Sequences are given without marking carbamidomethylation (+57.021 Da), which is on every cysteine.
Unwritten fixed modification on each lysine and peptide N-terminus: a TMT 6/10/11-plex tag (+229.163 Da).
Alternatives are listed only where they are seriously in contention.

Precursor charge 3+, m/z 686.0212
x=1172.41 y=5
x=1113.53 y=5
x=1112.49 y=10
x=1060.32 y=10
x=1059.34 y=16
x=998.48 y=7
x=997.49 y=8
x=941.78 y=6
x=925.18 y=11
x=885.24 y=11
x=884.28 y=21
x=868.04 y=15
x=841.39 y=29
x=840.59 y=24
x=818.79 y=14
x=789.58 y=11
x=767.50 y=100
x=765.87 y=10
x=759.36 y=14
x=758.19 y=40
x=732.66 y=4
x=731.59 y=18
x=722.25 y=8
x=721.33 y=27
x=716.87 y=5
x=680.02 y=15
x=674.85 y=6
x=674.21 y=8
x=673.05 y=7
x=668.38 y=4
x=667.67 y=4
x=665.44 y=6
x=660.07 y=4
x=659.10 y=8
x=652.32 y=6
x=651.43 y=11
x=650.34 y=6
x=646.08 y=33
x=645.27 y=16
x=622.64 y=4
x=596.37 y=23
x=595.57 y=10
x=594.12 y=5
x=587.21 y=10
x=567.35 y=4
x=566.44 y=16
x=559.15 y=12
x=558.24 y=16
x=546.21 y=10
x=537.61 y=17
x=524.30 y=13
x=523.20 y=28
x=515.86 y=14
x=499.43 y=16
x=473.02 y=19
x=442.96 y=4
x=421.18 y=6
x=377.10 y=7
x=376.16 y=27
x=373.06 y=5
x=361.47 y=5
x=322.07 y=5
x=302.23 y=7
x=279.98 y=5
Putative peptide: DLTQAWDLYYHVFR
Reliability: 99%
Modifications: only the fixed ones | Chemical formula: C95[13C]4H139N22[15N]O25 | Calculated monoisotopic mass: 2055.0417 Da | Explained intensity: 32% | Bond coverage: 8 of 13 | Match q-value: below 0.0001 | Source protein: Serine/threonine-protein kinase mTOR (Mtor, Q9JLN9) | Protein positions: 2096-2109 | Taxon: Mus musculus
Peak identities: y2 322.07, y3 421.18, y7²⁺ 499.43, y4 558.24, b8²⁺ 587.21, b9²⁺ 668.38, parent-H2O³⁺ 680.02, y5 721.33, y5 M+1 722.25, b5 758.19, b5 M+1 759.36, b11²⁺ 818.79, b12²⁺ 868.04, y6 884.28, y6 M+1 885.24, y7 997.49, b7 1059.34, b7 M+1 1060.32, y8 1112.49, y8 M+1 1113.53, b8 1172.41

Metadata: In terms of species, the sample is from Mus musculus. Cleaved with trypsin. Precursors were fragmented using CID. Fragment masses are of low resolution, good to about 0.5 m/z.